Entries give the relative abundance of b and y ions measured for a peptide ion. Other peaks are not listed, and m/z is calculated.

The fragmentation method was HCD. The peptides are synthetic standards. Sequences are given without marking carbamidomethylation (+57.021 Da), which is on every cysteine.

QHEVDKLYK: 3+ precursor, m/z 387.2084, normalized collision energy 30
147.113;833 y_1
212.134;73 y_3++
266.125;73 b_2
276.181;187 y_4++
310.176;999 y_2
333.695;114 y_5++
369.182;10 b_6++
383.229;83 y_6++
395.167;73 b_3
423.260;614 y_3
447.750;62 y_7++
507.256;73 b_8++
516.280;135 y_8++
551.355;177 y_4
609.263;73 b_5
666.382;250 y_5
765.451;52 y_6
894.493;21 y_7

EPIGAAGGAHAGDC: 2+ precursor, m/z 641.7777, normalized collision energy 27
179.048;144 y_1
227.103;67 b_2
294.075;55 y_2
340.187;44 b_3
351.097;33 y_3
397.208;33 b_4
408.159;44 y_9++
422.134;78 y_4
443.677;22 y_10++
468.245;67 b_5
472.188;67 y_11++
528.730;144 y_12++
539.282;44 b_6
552.757;22 b_13++
559.193;133 y_5
577.256;178 y_13++
630.230;55 y_6
687.252;166 y_7
744.273;932 y_8
815.310;999 y_9
861.421;22 b_10
886.347;211 y_10
932.458;11 b_11
943.369;666 y_11
1056.453;133 y_12

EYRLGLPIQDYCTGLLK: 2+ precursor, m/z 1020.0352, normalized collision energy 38
147.113;559 y_1
260.197;569 y_2
373.281;110 y_3
430.302;240 y_4
449.214;240 b_3
531.350;170 y_5
535.803;20 b_9++
562.298;70 b_4
593.317;90 b_10++
619.320;150 b_5
674.848;20 b_11++
691.381;110 y_6
732.404;909 b_6
829.457;50 b_7
854.444;110 y_7
942.541;410 b_8
955.514;40 y_16++
969.471;60 y_8
1070.599;240 b_9
1097.530;30 y_9
1185.626;999 b_10
1307.666;90 y_11
1348.690;130 b_11
1508.720;20 b_12
1666.789;70 b_14

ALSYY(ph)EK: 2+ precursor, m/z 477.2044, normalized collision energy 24
185.128;240 b_2
272.160;30 b_3
385.144;60 y_5++
441.686;60 y_6++
519.185;80 y_3
682.248;120 y_4
769.280;999 y_5
882.365;20 y_6

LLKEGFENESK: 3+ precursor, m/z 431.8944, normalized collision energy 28
147.113;70 y_1
227.175;90 b_2
234.145;290 y_2
363.187;50 y_3
377.174;20 y_6++
477.230;240 y_4
484.313;20 b_4
534.254;999 y_9++
541.334;30 b_5
590.796;819 y_10++
606.273;190 y_5
688.403;40 b_6
753.341;30 y_6
810.363;240 y_7
939.405;460 y_8
1067.500;10 y_9

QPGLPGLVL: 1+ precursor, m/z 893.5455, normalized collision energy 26
226.119;10 b_2
396.224;100 b_4
493.277;10 b_5
498.329;999 y_5
611.413;20 y_6
663.382;110 b_7
668.434;30 y_7
762.451;170 b_8
765.487;60 y_8

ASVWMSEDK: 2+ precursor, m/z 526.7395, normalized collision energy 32
147.113;50 y_1
159.076;160 b_2
262.140;160 y_2
391.182;50 y_3
398.171;50 y_6++
444.224;60 b_4
447.705;40 y_7++
478.214;380 y_4
609.255;619 y_5
795.334;999 y_6
894.403;220 y_7
981.435;90 y_8

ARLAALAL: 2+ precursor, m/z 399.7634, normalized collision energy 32
132.102;669 y_1
203.139;270 y_2
228.146;30 b_2
242.156;20 b_5++
341.230;20 b_3
412.267;70 b_4
483.304;729 b_5
596.388;999 b_6
667.425;490 b_7